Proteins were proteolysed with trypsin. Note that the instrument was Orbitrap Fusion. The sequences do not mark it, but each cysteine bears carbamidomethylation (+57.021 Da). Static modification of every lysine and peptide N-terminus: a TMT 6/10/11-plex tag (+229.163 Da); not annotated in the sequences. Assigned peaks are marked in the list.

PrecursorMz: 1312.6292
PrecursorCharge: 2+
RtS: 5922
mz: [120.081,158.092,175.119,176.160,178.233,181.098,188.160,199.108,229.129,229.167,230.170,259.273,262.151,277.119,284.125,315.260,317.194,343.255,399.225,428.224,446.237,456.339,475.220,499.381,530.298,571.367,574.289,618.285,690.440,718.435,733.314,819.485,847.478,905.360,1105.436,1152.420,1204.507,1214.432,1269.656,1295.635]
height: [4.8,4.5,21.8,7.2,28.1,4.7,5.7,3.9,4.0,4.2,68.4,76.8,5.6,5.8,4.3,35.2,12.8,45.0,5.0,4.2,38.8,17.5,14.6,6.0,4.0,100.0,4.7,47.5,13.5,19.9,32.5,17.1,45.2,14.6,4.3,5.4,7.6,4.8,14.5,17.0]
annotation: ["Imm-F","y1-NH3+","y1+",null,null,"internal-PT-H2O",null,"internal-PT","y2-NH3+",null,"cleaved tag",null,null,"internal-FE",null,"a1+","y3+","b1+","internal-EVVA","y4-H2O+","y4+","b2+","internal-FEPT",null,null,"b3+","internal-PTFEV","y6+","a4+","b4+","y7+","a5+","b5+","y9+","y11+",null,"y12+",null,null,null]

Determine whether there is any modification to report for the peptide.
No modifications to list.

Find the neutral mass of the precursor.
(m/z − 1.00728) × 2 = 2623.244 Da.

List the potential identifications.
ILDFEPTFEVVAEGDDGDEAAR 99%

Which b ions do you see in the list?
b1, b2, b3, b4 and b5.

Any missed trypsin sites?
Zero.

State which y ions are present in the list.
y1, y3, y4, y6, y7, y9, y11 and y12.